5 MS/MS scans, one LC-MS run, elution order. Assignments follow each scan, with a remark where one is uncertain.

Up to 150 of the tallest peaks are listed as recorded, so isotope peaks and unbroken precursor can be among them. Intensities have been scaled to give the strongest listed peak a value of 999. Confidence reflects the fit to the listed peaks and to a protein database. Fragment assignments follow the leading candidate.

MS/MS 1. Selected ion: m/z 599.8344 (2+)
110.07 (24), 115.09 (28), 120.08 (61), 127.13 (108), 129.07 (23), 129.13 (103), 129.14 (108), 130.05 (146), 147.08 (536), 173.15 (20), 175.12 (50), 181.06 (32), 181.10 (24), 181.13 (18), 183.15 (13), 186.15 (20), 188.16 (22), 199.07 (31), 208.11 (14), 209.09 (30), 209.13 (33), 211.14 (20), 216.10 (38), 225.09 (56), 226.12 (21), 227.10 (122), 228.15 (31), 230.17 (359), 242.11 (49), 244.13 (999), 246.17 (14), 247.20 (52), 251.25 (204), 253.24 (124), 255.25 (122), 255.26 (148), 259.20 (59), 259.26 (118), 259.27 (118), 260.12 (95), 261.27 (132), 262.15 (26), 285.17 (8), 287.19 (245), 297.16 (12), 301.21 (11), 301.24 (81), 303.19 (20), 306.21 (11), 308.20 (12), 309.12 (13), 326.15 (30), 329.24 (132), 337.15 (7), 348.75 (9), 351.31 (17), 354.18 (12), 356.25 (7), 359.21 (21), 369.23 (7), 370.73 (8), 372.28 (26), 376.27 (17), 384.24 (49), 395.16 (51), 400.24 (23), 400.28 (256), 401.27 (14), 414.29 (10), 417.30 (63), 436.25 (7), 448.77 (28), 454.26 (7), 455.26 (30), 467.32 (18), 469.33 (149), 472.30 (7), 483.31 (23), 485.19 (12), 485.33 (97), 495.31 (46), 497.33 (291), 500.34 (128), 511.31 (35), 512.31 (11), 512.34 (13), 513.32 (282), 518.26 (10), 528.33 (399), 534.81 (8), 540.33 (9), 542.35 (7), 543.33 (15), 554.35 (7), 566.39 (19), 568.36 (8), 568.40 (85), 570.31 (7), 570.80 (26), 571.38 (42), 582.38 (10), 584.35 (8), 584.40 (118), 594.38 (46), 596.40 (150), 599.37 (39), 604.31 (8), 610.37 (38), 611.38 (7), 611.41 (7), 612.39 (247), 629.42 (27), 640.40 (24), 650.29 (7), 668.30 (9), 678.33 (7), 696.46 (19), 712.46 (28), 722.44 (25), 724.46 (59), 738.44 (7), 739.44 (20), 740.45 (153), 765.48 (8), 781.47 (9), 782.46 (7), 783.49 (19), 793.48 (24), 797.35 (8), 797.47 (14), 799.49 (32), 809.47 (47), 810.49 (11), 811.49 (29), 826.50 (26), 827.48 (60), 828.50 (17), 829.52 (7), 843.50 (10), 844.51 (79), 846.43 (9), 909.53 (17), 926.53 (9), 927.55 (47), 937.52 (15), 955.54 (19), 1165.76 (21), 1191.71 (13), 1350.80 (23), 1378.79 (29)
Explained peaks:
- y1 +Q, 147.08
- y2 +P, 244.13
- b1 +(+229.16)-G, 287.19
- b2 +P(+15.99), 400.24
- b3 +L, 513.32
- b4 +V, 612.39
- b5 +Q, 740.45
- b6 +S, 827.48
- b7 +Q, 955.54
- y1-H2O, 129.07
- y2-H2O, 226.12
- y2-NH3, 227.10
- y3-H2O, 354.18
- b3-H2O, 495.31
- b4-H2O, 594.38
- b5-H2O, 722.44
- b6-H2O, 809.47
- b7-H2O, 937.52
- a1, 259.20
- a3, 485.33
- a4, 584.40
- a5, 712.46
- a6, 799.49
- a7, 927.55
- internal-P(+15.99)LVQ, 454.26
- intact tag, 230.17
- reporter ion, 127.13
- reporter ion, 129.13
- reporter ion, 129.14
Top candidate: (+229.16)-GP(+15.99)LVQSQPQ, probability 0.70
Measured neutral mass: 1197.654 Da

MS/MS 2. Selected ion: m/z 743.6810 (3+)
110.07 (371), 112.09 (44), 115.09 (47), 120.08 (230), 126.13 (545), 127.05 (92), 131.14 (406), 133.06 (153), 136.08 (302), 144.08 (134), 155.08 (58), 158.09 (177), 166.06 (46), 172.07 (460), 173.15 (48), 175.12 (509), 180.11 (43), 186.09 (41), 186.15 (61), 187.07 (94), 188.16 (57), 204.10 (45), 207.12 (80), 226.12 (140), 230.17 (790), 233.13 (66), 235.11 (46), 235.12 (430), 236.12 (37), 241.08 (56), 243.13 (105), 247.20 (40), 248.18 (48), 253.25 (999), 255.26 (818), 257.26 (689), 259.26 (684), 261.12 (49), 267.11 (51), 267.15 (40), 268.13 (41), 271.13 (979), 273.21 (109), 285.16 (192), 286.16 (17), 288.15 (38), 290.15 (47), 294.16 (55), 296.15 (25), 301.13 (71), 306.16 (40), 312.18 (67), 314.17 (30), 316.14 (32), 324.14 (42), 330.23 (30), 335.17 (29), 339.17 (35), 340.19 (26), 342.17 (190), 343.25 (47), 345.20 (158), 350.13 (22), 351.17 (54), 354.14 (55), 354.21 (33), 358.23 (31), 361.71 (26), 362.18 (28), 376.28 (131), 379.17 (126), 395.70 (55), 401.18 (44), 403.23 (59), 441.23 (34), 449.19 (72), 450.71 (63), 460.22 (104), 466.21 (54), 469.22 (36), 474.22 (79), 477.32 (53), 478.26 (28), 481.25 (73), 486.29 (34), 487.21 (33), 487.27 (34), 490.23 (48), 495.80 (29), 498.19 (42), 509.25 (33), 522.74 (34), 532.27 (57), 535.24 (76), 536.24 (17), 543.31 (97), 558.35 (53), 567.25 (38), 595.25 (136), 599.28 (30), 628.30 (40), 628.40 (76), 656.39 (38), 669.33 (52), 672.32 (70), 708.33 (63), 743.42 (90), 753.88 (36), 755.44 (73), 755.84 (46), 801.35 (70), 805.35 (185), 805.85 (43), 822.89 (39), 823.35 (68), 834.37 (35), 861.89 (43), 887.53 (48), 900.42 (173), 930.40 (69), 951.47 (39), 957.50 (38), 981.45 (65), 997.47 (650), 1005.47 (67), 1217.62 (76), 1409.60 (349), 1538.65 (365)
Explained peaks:
- y1 +R, 175.12
- b1 +[+229.1629]-C[+45.9877], 379.17
- b6++, 474.22
- b7++ +P, 522.74
- b10 +YSD, 1409.60
- b11 +E, 1538.65
- b12++ +A, 805.35
- b13++ +I, 861.89
- y1-NH3, 158.09
- y7-CH4SO, 755.44
- y9-CH4SO, 957.50
- y11-CH4SO, 1217.62
- b4-NH3, 672.32
- b5-NH3, 801.35
- b5-NH3++, 401.18
- b6-NH3, 930.40
- a1, 351.17
- imm R-NH3, 112.09
- imm Y, 136.08
- intact tag, 230.17
- reporter ion, 126.13
- reporter ion, 131.14
- b12++ M+1, 805.85
Top candidate: [+229.1629]-C[+45.9877]PGREEPYSDEAIALM[+15.9949]R isolated at M+1, probability 0.30
Measured neutral mass: 2228.021 Da (M+1 peak)

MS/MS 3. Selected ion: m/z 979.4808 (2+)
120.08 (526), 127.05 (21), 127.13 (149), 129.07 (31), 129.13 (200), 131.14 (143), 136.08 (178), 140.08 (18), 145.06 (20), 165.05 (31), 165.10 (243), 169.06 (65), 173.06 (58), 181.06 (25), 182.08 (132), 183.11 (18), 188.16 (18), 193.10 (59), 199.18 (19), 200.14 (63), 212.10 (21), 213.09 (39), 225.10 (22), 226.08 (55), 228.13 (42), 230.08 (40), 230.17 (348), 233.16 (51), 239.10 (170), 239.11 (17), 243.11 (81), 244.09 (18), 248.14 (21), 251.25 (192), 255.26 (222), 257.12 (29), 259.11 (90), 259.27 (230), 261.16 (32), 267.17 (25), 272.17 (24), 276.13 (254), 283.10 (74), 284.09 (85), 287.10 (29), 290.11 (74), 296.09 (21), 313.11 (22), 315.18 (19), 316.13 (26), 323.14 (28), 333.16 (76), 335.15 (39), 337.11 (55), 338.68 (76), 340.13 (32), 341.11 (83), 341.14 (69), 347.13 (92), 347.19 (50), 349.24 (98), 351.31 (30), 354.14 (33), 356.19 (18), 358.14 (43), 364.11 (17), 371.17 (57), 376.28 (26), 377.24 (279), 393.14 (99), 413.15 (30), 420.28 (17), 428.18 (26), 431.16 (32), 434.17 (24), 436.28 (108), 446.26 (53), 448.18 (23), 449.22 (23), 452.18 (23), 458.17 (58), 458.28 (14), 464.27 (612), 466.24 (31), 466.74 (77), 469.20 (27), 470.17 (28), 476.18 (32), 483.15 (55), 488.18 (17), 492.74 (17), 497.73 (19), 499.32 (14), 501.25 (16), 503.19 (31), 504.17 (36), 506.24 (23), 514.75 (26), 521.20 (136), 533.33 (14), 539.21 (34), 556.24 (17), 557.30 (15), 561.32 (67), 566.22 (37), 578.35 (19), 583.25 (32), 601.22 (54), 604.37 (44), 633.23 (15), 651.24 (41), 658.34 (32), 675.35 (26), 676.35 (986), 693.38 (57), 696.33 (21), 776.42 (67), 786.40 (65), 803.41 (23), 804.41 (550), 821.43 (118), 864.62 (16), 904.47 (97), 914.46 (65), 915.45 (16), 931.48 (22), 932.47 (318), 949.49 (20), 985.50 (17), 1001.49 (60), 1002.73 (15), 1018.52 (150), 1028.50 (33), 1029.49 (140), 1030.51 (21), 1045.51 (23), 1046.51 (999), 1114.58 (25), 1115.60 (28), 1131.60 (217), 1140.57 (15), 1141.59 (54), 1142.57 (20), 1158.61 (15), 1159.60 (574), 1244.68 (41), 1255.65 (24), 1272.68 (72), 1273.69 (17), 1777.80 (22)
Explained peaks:
- y1 +Y, 182.08
- y2 +G, 239.10
- y5 +QGD, 539.21
- b1 +(+229.16)-F, 377.24
- b2 +S, 464.27
- b3 +P, 561.32
- b4 +D, 676.35
- b5 +Q, 804.41
- b6 +Q, 932.47
- b7 +N, 1046.51
- b8 +L, 1159.60
- b9 +I, 1272.68
- y4-H2O, 393.14
- y5-H2O, 521.20
- b2-H2O, 446.26
- b4-H2O, 658.34
- b5-H2O, 786.40
- b6-H2O, 914.46
- b6-NH3, 915.45
- b7-H2O, 1028.50
- b7-NH3, 1029.49
- b8-H2O, 1141.59
- b8-NH3, 1142.57
- b9-NH3, 1255.65
- a1, 349.24
- a2, 436.28
- a3, 533.33
- a5, 776.42
- a6, 904.47
- a7, 1018.52
- a8, 1131.60
- a9, 1244.68
- internal-GD-CO, 145.06
- internal-GD, 173.06
- internal-NL-CO, 200.14
- internal-PD, 213.09
- internal-NL, 228.13
- internal-GDG, 230.08
- internal-IF-CO, 233.16
- internal-QN, 243.11
- internal-DQ, 244.09
- internal-FQ-CO, 248.14
- internal-QQ, 257.12
- internal-IF, 261.16
- internal-FQ, 276.13
- internal-FQG, 333.16
- internal-PDQ, 341.14
- internal-QNL, 356.19
- internal-QGDG, 358.14
- internal-QQN, 371.17
- internal-SPDQ, 428.18
- internal-FQGD, 448.18
- internal-PDQQ, 469.20
- internal-PDQQN, 583.25
- internal-PDQQNL, 696.33
- imm F, 120.08
- imm Y, 136.08
- intact tag, 230.17
- reporter ion, 127.13
- reporter ion, 129.13
- reporter ion, 131.14
- b9 M+1, 1273.69
Top candidate: (+229.16)-FSPDQQNLIFQGDGY, probability 0.99
Intensity explained: 71%; Measured neutral mass: 1956.947 Da; Peptide ends: one end was not made by the enzyme

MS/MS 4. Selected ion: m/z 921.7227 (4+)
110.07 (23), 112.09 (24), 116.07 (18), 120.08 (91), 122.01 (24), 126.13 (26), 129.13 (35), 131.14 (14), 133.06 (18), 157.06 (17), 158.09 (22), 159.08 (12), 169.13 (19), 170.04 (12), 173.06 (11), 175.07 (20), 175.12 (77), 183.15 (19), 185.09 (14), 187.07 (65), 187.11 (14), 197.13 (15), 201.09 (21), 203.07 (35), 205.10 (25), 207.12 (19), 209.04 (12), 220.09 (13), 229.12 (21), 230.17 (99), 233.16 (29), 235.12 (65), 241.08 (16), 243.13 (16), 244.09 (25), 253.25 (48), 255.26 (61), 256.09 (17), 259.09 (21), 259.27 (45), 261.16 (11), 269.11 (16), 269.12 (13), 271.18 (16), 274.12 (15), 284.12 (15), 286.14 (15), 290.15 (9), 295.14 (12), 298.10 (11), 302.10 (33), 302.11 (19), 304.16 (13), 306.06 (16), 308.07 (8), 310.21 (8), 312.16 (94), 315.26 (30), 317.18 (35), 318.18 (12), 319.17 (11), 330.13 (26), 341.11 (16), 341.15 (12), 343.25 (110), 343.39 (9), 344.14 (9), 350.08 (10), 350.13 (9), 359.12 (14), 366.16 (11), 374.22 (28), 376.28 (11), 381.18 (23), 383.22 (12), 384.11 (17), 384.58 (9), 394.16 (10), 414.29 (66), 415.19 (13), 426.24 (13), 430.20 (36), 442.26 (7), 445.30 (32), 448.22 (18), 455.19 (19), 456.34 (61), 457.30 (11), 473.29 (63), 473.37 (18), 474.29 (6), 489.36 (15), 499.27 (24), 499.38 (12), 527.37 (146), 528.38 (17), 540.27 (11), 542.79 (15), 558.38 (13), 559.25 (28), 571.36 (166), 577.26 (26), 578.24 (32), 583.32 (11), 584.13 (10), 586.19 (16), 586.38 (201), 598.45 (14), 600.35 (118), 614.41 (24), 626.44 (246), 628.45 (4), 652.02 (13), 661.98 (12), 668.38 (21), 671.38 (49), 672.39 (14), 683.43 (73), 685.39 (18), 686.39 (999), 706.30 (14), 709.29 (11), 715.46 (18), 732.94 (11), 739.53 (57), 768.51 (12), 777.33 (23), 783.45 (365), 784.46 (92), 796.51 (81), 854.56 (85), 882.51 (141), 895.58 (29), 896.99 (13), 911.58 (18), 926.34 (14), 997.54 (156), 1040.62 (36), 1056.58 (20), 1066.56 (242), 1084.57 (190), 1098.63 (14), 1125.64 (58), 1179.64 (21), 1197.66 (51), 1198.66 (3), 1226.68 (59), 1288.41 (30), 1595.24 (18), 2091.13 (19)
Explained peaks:
- y1 +R, 175.12
- y6, 600.35
- y7 +A, 671.38
- y8 +L, 784.46
- b2 +(+229.16)-GS, 374.22
- b3 +V, 473.29
- b4 +L, 586.38
- b5 +P, 683.43
- b6 +I, 796.51
- b7 +V, 895.58
- b9 +DD, 1125.64
- y1-NH3, 158.09
- y2-NH3, 271.18
- y6-NH3, 583.32
- a3, 445.30
- a4, 558.38
- a6, 768.51
- imm R-NH3, 112.09
- intact tag, 230.17
- reporter ion, 126.13
- reporter ion, 129.13
- reporter ion, 131.14
- b3 M+1, 474.29
- y7 M+1, 672.39
Top candidate: (+229.16)-GSVLPIVDDIM(+15.99)AVDWVADDVN(+0.98)GADSVLAPGSAIR, probability 0.85
Intensity explained: 18%; Measured neutral mass: 3682.862 Da

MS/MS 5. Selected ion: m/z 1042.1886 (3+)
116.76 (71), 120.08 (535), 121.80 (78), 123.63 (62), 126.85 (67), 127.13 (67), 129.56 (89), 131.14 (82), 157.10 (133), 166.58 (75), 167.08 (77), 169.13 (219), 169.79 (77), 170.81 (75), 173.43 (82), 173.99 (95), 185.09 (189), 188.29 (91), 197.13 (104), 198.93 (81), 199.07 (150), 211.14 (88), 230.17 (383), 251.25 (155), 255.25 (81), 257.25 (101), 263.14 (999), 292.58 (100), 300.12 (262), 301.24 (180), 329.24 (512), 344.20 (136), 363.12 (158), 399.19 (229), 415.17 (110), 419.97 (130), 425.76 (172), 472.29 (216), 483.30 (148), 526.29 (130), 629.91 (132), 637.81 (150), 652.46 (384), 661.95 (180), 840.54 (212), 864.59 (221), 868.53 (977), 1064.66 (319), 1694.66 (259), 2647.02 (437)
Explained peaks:
- y2 +PF, 263.14
- b1 +(+229.16)-V, 329.24
- b4 +PIL, 652.46
- b6 +SE, 868.53
- b8 +PV, 1064.66
- a1, 301.24
- a6, 840.54
- internal-SP-CO, 157.10
- internal-SP-H2O, 167.08
- internal-PV-CO, 169.13
- internal-SP, 185.09
- internal-PV, 197.13
- internal-PI, 211.14
- internal-PSD, 300.12
- internal-PVF, 344.20
- internal-PSDV, 399.19
- imm F, 120.08
- intact tag, 230.17
- reporter ion, 127.13
- reporter ion, 131.14
Top candidate: (+229.16)-VPILSEPVFVSPSDVVESDEDFSASPF, probability 0.60
Measured neutral mass: 3123.544 Da

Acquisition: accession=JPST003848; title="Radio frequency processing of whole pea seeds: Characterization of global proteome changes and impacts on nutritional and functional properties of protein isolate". The sample was obtained from Lathyrus oleraceus subsp. oleraceus. The sample: material: seed protein isolate. Digestion enzyme: trypsin. Instrument of acquisition: Q Exactive.